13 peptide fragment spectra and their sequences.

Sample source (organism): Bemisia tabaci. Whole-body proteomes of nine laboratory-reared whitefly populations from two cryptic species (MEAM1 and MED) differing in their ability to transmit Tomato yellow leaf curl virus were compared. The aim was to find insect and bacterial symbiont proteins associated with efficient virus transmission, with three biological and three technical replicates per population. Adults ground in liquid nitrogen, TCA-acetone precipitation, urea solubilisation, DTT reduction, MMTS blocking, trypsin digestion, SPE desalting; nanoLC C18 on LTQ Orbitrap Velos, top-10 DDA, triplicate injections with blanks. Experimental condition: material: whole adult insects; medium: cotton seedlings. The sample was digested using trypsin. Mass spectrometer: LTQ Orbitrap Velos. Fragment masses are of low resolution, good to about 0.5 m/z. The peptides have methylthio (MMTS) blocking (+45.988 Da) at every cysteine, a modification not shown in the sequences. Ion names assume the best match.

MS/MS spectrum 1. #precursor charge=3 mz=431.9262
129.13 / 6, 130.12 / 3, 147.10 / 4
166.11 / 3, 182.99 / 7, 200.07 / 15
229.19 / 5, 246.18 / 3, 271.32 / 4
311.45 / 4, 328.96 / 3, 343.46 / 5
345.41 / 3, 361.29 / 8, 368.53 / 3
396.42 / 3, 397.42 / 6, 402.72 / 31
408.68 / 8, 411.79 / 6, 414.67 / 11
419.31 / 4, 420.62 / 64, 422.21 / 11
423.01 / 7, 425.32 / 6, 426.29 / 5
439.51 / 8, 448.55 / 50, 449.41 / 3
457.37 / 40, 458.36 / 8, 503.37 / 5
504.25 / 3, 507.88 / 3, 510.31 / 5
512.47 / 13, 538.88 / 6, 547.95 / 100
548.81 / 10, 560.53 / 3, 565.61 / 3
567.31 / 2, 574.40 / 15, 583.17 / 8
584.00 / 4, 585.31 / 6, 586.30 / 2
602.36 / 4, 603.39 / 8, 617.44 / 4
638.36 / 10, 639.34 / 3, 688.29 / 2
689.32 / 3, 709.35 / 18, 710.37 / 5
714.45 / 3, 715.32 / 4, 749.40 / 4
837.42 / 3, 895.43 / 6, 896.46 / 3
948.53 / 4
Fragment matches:
| m/z | ion |
|---|---|
| 147.10 | y1 |
| 457.37 | y5 |
| 585.31 | y6 |
| 895.43 | y10 |
| 448.55 | y10++ |
| 512.47 | y11++ |
| 547.95 | y12++ |
| 638.36 | b7 |
| 709.35 | b8 |
| 837.42 | b9 |
| 419.31 | b9++ |
| 574.40 | b13++ |
| 182.99 | b2-NH3 |
| 458.36 | y5 13C |
| 586.30 | y6 13C |
| 896.46 | y10 13C |
Proposed peptides:
#1 AQAKPAAAKPAAAK, probability 99%
Chemical formula: C57H100N18O16

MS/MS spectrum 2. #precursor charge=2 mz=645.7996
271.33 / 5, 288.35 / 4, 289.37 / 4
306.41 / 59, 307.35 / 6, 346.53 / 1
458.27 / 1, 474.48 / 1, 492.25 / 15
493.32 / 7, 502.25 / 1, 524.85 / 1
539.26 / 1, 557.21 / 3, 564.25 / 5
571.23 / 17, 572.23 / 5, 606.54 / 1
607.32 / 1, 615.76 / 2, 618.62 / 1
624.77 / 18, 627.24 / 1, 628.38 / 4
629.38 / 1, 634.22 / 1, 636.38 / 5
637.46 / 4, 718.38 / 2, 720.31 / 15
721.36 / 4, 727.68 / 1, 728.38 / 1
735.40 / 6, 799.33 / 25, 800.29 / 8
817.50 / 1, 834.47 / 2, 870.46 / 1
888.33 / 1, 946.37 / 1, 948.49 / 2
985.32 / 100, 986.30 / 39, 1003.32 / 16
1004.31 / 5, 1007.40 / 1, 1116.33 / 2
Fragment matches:
| m/z | ion |
|---|---|
| 306.41 | y2 |
| 492.25 | y4 |
| 720.31 | y6 |
| 1003.32 | y9 |
| 571.23 | b5 |
| 799.33 | b7 |
| 985.32 | b9 |
| 1116.33 | b10 |
| 271.33 | b2-NH3 |
| 572.23 | b5 13C |
| 721.36 | y6 13C |
| 800.29 | b7 13C |
| 986.30 | b9 13C |
| 1004.31 | y9 13C |
Proposed peptides:
#1 MRPADIDADMR, probability 99%
Chemical formula: C51H87N17O18S2

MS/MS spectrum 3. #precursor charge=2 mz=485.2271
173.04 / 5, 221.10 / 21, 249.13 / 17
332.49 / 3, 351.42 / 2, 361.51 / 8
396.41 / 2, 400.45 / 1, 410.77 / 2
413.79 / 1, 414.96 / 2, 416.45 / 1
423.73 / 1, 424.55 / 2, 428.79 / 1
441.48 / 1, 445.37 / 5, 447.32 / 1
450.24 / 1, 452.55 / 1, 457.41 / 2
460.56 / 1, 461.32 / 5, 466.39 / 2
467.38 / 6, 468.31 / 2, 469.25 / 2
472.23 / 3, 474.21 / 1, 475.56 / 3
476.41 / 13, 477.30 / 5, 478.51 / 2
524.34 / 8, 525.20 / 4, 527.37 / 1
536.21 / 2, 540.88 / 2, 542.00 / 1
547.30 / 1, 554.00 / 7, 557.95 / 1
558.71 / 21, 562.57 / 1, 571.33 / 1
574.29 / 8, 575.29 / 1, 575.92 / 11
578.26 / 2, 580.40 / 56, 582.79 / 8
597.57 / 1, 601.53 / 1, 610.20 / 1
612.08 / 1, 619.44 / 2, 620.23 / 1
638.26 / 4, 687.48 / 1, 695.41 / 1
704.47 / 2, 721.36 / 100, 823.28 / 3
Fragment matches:
| m/z | ion |
|---|---|
| 445.37 | y4 |
| 574.29 | y5 |
| 721.36 | y6 |
| 361.51 | y6++ |
| 249.13 | b2 |
| 638.26 | b5 |
| 823.28 | b7 |
| 704.47 | y6-NH3 |
| 221.10 | a2 |
| 476.41 | precursor-H2O++ |
| 575.29 | y5 13C |
Proposed peptides:
#1 CVFELGQK, probability 90%
Chemical formula: C42H68N10O12S2

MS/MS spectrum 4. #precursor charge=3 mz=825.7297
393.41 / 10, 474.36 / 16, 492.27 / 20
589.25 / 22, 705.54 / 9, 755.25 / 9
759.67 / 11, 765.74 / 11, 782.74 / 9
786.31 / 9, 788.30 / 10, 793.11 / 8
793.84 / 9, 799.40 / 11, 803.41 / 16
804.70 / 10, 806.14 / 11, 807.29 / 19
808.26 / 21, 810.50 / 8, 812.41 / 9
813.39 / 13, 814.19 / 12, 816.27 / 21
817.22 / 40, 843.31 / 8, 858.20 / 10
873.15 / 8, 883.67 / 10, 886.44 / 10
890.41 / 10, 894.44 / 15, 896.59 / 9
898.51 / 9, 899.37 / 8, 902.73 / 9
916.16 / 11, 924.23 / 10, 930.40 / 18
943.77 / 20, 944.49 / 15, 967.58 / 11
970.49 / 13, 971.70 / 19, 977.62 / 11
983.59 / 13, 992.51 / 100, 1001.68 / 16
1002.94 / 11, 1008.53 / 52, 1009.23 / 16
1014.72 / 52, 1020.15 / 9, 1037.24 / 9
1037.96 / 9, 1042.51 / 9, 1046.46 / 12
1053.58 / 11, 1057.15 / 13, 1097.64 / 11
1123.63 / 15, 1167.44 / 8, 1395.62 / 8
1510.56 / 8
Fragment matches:
| m/z | ion |
|---|---|
| 474.36 | y4 |
| 817.22 | y7 |
| 930.40 | y8 |
| 793.84 | y14++ |
| 886.44 | y16++ |
| 992.51 | y18++ |
| 1042.51 | y19++ |
| 1123.63 | y20++ |
| 492.27 | b4 |
| 803.41 | b7 |
| 890.41 | b8 |
| 894.44 | b16++ |
| 1001.68 | b18++ |
| 799.40 | y7-H2O |
| 786.31 | b7-NH3 |
| 589.25 | y5 or b5 |
Proposed peptides:
#1 DNYVPDVSALEQDVIEVDPETK, probability 90%
Chemical formula: C107H167N25O42

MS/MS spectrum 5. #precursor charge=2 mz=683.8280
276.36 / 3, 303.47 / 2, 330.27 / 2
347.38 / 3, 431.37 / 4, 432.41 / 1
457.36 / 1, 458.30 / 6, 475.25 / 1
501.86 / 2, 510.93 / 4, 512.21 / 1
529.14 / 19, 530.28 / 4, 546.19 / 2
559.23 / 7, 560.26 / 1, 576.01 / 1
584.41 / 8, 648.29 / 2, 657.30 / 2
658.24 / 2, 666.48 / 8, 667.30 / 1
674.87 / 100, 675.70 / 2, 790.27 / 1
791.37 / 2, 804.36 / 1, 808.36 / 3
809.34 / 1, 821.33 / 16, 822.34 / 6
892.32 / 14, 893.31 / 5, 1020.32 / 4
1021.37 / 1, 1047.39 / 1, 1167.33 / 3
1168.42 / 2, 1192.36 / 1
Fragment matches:
| m/z | ion |
|---|---|
| 431.37 | y3 |
| 559.23 | y4 |
| 821.33 | y6 |
| 892.32 | y7 |
| 1020.32 | y8 |
| 510.93 | y8++ |
| 1167.33 | y9 |
| 584.41 | y9++ |
| 808.36 | b7 |
| 657.30 | y5-NH3 |
| 501.86 | y8-H2O++ |
| 458.30 | b4-NH3 |
| 529.14 | b5-NH3 |
| 674.87 | precursor-H2O++ |
| 432.41 | y3 13C |
| 530.28 | b5-NH3 13C |
| 560.26 | y4 13C |
| 809.34 | b7 13C |
| 822.34 | y6 13C |
| 893.31 | y7 13C |
| 1021.37 | y8 13C |
| 1168.42 | y9 13C |
Proposed peptides:
#1 QAFQAFDQQQR, probability 99%
Chemical formula: C59H87N19O19

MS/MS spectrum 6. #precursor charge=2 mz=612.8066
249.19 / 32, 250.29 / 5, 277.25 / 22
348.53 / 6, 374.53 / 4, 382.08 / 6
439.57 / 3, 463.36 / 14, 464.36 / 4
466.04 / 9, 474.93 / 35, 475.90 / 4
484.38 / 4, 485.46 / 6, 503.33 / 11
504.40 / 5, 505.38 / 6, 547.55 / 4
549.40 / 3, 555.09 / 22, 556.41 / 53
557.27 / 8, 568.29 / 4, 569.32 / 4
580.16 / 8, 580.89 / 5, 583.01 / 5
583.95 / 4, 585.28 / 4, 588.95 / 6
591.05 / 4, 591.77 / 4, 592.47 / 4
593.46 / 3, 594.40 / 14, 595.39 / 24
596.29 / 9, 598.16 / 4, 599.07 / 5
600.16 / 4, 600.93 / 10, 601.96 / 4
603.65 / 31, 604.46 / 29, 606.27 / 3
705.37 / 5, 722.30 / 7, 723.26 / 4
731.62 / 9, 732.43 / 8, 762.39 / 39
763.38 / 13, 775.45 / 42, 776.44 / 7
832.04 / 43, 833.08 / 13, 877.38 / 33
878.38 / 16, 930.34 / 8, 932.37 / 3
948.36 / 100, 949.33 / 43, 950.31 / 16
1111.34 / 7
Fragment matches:
| m/z | ion |
|---|---|
| 503.33 | y4 |
| 705.37 | y6 |
| 762.39 | y7 |
| 877.38 | y8 |
| 948.36 | y9 |
| 474.93 | y9++ |
| 556.41 | y10++ |
| 277.25 | b2 |
| 463.36 | b4 |
| 722.30 | b7 |
| 930.34 | y9-H2O |
| 932.37 | b9-H2O |
| 249.19 | a2 |
| 603.65 | precursor-H2O++ |
| 464.36 | b4 13C |
| 723.26 | b7 13C |
| 763.38 | y7 13C |
| 878.38 | y8 13C |
| 949.33 | y9 13C |
Proposed peptides:
#1 IYADGSDEVKK, probability 99%
Chemical formula: C53H85N13O20

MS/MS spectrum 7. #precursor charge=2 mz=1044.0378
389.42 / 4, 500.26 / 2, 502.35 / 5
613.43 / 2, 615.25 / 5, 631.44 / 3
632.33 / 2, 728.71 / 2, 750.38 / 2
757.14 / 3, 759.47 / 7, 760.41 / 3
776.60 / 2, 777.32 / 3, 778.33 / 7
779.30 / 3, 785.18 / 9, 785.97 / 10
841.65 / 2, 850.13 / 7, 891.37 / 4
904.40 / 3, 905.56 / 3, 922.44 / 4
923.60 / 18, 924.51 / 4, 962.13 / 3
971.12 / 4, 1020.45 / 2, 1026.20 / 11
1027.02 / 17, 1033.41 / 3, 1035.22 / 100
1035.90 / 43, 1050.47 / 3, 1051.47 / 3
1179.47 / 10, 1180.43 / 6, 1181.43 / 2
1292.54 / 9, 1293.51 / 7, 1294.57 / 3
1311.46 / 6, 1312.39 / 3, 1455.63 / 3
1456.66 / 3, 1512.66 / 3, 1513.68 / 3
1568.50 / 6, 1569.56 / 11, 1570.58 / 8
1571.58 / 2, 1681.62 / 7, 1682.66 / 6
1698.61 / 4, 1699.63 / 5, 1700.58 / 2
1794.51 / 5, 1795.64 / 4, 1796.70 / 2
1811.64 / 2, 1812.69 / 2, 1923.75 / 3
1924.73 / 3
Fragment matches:
| m/z | ion |
|---|---|
| 502.35 | y4 |
| 631.44 | y5 |
| 759.47 | y6 |
| 922.44 | y7 |
| 1050.47 | y8 |
| 1179.47 | y9 |
| 1292.54 | y10 |
| 1455.63 | y11 |
| 1512.66 | y12 |
| 1569.56 | y13 |
| 785.18 | y13++ |
| 923.60 | y15++ |
| 1456.66 | b12 |
| 1811.64 | b15 |
| 904.40 | y7-H2O |
| 1033.41 | y8-NH3 |
| 500.26 | b4-H2O |
| 615.25 | b6-NH3 |
| 777.32 | b7-H2O |
| 778.33 | b7-NH3 |
| 891.37 | b8-NH3 |
| 1020.45 | b9-NH3 |
| 1311.46 | b11-NH3 |
| 1568.50 | b13-NH3 |
| 1923.75 | b16-NH3 |
| 1035.22 | precursor-H2O++ |
| 1035.90 | precursor-NH3++ |
| 760.41 | y6 13C |
| 779.30 | b7-NH3 13C |
| 1051.47 | y8 13C |
| 1180.43 | y9 13C |
| 1293.51 | y10 13C |
| 1312.39 | b11-NH3 13C |
| 1513.68 | y12 13C |
| 1570.58 | y13 13C |
| 1812.69 | b15 13C |
| 1924.73 | b16-NH3 13C |
Proposed peptides:
#1 QLFEGGYLEQYKEIIEK, probability 99%
Chemical formula: C97H147N21O30

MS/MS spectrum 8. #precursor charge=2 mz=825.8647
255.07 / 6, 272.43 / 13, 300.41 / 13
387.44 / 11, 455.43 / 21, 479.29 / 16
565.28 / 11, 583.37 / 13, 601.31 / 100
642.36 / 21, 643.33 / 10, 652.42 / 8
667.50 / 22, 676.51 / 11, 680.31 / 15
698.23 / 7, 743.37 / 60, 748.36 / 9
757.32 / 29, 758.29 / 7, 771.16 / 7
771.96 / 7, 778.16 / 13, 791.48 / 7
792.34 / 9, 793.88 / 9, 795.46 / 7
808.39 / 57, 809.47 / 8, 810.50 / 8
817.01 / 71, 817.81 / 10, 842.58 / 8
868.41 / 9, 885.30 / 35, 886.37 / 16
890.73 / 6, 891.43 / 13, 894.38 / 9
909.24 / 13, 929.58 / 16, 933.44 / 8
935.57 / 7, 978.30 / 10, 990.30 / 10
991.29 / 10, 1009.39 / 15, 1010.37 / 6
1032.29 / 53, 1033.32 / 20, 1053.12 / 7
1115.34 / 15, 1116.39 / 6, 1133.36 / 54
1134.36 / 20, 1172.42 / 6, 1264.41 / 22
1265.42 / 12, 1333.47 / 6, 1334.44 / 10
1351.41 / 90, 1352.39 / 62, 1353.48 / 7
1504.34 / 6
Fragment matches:
| m/z | ion |
|---|---|
| 479.29 | y4 |
| 642.36 | y5 |
| 757.32 | y6 |
| 885.30 | y7 |
| 1032.29 | y8 |
| 1133.36 | y9 |
| 1264.41 | y10 |
| 1351.41 | y11 |
| 676.51 | y11++ |
| 894.38 | b7 |
| 1009.39 | b8 |
| 1172.42 | b9 |
| 1504.34 | b12 |
| 1115.34 | y9-H2O |
| 1333.47 | y11-H2O |
| 1334.44 | y11-NH3 |
| 601.31 | b5-H2O |
| 748.36 | b6-H2O |
| 991.29 | b8-H2O |
| 817.01 | precursor-H2O++ |
| 643.33 | y5 13C |
| 758.29 | y6 13C |
| 886.37 | y7 13C |
| 1010.37 | b8 13C |
| 1033.32 | y8 13C |
| 1134.36 | y9 13C |
| 1265.42 | y10 13C |
| 1352.39 | y11 13C |
Proposed peptides:
#1 WLSMTFQDYSNMK, probability 99%
Chemical formula: C74H107N17O22S2

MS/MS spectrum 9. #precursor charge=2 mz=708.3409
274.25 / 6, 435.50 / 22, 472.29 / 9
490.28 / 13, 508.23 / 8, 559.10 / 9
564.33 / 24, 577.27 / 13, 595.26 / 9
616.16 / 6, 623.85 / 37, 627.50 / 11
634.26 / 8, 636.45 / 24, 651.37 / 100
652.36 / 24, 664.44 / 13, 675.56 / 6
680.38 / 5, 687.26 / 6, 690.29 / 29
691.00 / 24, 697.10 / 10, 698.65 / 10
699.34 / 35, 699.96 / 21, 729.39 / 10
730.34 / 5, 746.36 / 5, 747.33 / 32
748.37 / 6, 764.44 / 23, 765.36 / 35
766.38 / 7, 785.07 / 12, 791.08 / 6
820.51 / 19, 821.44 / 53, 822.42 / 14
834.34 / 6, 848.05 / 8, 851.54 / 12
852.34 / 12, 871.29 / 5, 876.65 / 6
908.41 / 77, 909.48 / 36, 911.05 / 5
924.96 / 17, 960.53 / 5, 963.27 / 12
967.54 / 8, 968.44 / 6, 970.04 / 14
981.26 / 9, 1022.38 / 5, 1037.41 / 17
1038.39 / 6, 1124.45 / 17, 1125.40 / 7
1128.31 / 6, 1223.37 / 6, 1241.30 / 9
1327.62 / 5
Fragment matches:
| m/z | ion |
|---|---|
| 435.50 | y3 |
| 564.33 | y4 |
| 651.37 | y5 |
| 764.44 | y6 |
| 821.44 | y7 |
| 908.41 | y8 |
| 1037.41 | y9 |
| 1124.45 | y10 |
| 636.45 | y11++ |
| 508.23 | b5 |
| 595.26 | b6 |
| 765.36 | b8 |
| 981.26 | b10 |
| 1128.31 | b11 |
| 746.36 | y6-H2O |
| 627.50 | y11-H2O++ |
| 274.25 | b3-H2O |
| 490.28 | b5-H2O |
| 577.27 | b6-H2O |
| 834.34 | b9-H2O |
| 963.27 | b10-H2O |
| 1223.37 | b12-H2O |
| 747.33 | b8-H2O or y6-NH3 |
| 699.34 | precursor-H2O++ |
| 766.38 | b8 13C |
| 822.42 | y7 13C |
| 909.48 | y8 13C |
| 1038.39 | y9 13C |
| 1125.40 | y10 13C |
Proposed peptides:
#1 GSFSESGISEFLR, probability 99%
Chemical formula: C62H94N16O22

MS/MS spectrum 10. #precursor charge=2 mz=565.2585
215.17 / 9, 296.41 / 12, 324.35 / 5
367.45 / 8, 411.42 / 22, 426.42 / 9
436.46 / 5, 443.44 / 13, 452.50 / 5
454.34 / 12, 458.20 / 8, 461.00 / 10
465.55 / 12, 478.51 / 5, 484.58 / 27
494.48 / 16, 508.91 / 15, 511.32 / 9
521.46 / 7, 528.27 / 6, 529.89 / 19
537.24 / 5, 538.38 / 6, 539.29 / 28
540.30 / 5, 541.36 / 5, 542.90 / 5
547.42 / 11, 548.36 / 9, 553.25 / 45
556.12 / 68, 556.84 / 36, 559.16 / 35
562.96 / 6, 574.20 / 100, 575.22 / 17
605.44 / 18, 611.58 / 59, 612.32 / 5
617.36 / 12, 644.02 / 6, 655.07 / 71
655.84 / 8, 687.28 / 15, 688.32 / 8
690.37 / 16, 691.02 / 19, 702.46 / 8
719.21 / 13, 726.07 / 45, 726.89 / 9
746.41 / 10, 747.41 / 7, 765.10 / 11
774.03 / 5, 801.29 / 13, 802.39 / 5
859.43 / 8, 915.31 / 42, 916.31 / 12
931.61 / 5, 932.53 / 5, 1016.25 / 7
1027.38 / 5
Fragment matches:
| m/z | ion |
|---|---|
| 574.20 | y4 |
| 687.28 | y5 |
| 801.29 | y6 |
| 915.31 | y7 |
| 458.20 | y7++ |
| 1016.25 | y8 |
| 508.91 | y8++ |
| 215.17 | b2 |
| 719.21 | b6 |
| 538.38 | b5-H2O |
| 539.29 | b5-NH3 |
| 702.46 | b6-NH3 |
| 528.27 | a5 |
| 556.12 | precursor-H2O++ |
| 540.30 | b5-NH3 13C |
| 575.22 | y4 13C |
| 688.32 | y5 13C |
| 802.39 | y6 13C |
| 916.31 | y7 13C |
Proposed peptides:
#1 ITNNIYSCR, probability 99%
Chemical formula: C46H76N14O15S2

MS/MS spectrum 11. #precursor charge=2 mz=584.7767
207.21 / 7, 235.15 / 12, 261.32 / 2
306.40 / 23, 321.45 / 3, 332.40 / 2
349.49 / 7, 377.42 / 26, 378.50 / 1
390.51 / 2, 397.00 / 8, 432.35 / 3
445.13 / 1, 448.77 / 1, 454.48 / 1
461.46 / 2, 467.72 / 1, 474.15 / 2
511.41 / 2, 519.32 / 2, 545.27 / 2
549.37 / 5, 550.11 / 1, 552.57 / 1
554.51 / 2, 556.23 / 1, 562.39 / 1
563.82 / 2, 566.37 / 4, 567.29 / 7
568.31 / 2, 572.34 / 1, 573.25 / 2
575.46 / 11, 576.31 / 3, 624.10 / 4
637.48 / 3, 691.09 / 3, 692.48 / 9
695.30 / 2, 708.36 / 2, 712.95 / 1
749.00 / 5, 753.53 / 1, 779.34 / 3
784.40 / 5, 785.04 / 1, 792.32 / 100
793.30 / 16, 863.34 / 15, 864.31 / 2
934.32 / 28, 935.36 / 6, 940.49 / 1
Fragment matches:
| m/z | ion |
|---|---|
| 624.10 | y5 |
| 695.30 | y6 |
| 792.32 | y7 |
| 863.34 | y8 |
| 432.35 | y8++ |
| 934.32 | y9 |
| 549.37 | y10++ |
| 235.15 | b2 |
| 306.40 | b3 |
| 377.42 | b4 |
| 779.34 | b8 |
| 207.21 | a2 |
| 575.46 | precursor-H2O++ |
| 378.50 | b4 13C |
| 793.30 | y7 13C |
| 864.31 | y8 13C |
| 935.36 | y9 13C |
Proposed peptides:
#1 AYAAPAYAYAH, probability 99%
Chemical formula: C56H73N13O15

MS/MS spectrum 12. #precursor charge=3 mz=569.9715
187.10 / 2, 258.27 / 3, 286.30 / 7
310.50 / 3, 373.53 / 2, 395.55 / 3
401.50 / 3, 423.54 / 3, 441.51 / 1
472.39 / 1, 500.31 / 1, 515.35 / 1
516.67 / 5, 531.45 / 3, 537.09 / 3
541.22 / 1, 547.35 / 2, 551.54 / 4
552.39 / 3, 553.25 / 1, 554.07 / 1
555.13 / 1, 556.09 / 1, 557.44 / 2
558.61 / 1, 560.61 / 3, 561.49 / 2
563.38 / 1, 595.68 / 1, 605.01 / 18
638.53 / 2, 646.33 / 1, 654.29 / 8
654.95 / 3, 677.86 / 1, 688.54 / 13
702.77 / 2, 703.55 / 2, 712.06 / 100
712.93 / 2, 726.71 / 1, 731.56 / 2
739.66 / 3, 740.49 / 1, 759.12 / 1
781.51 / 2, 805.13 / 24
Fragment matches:
| m/z | ion |
|---|---|
| 605.01 | y10++ |
| 654.29 | y11++ |
| 712.06 | y12++ |
| 805.13 | y13++ |
| 537.09 | y13+++ |
| 286.30 | b2 |
Proposed peptides:
#1 VWDVPHSQLMQVLR, probability 99%
Chemical formula: C77H122N22O20S

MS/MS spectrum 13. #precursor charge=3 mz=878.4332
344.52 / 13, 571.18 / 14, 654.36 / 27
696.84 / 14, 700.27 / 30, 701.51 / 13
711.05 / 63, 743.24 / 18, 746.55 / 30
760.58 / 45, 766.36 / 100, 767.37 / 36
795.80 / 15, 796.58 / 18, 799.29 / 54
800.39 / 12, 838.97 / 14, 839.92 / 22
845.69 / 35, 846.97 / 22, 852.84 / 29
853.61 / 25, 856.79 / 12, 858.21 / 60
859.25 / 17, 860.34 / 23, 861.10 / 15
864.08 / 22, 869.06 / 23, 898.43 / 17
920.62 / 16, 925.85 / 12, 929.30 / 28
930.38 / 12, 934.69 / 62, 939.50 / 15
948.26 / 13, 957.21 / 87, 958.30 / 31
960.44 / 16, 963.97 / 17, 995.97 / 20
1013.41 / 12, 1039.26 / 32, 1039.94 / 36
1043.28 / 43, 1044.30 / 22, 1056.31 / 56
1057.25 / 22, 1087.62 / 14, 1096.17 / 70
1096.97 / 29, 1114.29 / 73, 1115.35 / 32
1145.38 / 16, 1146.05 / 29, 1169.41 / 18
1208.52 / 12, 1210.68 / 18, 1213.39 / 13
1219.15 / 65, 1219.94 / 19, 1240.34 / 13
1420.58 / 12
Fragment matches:
| m/z | ion |
|---|---|
| 766.36 | y6 |
| 929.30 | y7 |
| 1043.28 | y8 |
| 1114.29 | y9 |
| 1213.39 | y10 |
| 846.97 | y15++ |
| 960.44 | y17++ |
| 995.97 | y18++ |
| 1039.94 | y19++ |
| 1096.17 | y20++ |
| 1146.05 | y21++ |
| 1219.15 | y22++ |
| 845.69 | y23+++ |
| 654.36 | b13++ |
| 1420.58 | b14 |
| 711.05 | b14++ |
| 760.58 | b15++ |
| 795.80 | b16++ |
| 852.84 | b17++ |
| 934.69 | b18++ |
| 767.37 | y6 13C |
| 930.38 | y7 13C |
| 1044.30 | y8 13C |
| 1115.35 | y9 13C |
Proposed peptides:
#1 VPFVLSANLHGGDLVANYPYDESR, probability 90%
Chemical formula: C119H177N31O37